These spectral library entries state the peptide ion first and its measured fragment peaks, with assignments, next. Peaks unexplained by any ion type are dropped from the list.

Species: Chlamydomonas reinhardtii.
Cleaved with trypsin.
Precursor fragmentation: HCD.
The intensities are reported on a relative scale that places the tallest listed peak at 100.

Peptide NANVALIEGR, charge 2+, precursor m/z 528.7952
871.498: 41 = y8,
757.455: 30 = y7,
658.386: 100 = y6,
587.350: 43 = y5,
474.265: 23 = y4,
399.199: 6 = b4,
361.182: 19 = y3,
344.155: 7 = y3-NH3,
300.129: 28 = b3,
285.155: 13 = internal-ANV,
283.103: 8 = b3-NH3,
232.140: 39 = y2,
215.113: 5 = y2-NH3,
214.118: 14 = internal-NV,
186.123: 23 = internal-NV-CO,
186.087: 68 = b2,
185.128: 12 = internal-AL,
175.118: 31 = y1,
169.060: 16 = b2-NH3,
158.092: 71 = a2,
112.087: 15 = immonium R-NH3
Confidence in the match: 0.99

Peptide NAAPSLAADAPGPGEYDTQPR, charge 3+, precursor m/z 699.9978
1216.551: 49 = y11,
1119.505: 49 = y10,
1062.479: 30 = y9,
965.431: 23 = y8,
908.416: 10 = y7,
779.364: 38 = y6,
616.304: 23 = y5,
501.277: 55 = y4,
284.123: 11 = internal-DAP,
272.171: 13 = y2,
186.087: 37 = b2,
175.118: 100 = y1,
158.092: 26 = a2,
136.075: 28 = immonium Y,
112.087: 13 = immonium R-NH3
Confidence in the match: 0.99

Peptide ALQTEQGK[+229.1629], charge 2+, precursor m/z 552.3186
902.476: 9 = y6-NH3,
791.444: 51 = y5,
774.414: 6 = y5-NH3,
773.433: 6 = y5-H2O,
690.396: 45 = y4,
672.386: 9 = y4-H2O,
561.355: 67 = y3,
544.328: 28 = y3-NH3,
543.345: 6 = y3-H2O,
451.248: 12 = y6-H2O^2+,
433.296: 100 = y2,
376.275: 30 = y1,
313.186: 8 = b3,
242.149: 7 = internal-LQ,
230.170: 33 = intact tag,
230.113: 6 = internal-QT,
212.103: 24 = internal-QT-H2O,
202.118: 5 = internal-QT-CO,
185.128: 24 = b2,
157.133: 56 = a2
Confidence in the match: 0.99